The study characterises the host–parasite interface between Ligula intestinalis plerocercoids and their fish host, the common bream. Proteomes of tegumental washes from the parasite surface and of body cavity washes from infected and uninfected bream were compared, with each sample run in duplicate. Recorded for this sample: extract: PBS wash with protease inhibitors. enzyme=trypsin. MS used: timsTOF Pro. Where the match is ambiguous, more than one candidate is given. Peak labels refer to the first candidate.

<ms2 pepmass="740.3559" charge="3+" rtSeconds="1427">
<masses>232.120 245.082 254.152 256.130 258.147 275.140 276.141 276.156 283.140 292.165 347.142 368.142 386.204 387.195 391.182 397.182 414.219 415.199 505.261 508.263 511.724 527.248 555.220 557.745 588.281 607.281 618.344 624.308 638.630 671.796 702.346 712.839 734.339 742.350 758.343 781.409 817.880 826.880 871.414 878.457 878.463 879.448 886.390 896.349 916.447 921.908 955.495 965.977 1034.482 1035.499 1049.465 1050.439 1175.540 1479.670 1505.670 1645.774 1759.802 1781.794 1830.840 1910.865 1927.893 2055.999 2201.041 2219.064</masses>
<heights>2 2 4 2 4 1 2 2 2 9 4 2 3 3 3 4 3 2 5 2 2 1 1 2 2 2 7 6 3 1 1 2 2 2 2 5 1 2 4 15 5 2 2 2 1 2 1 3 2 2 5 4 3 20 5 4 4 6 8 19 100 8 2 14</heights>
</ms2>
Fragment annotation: none
Candidate: unassigned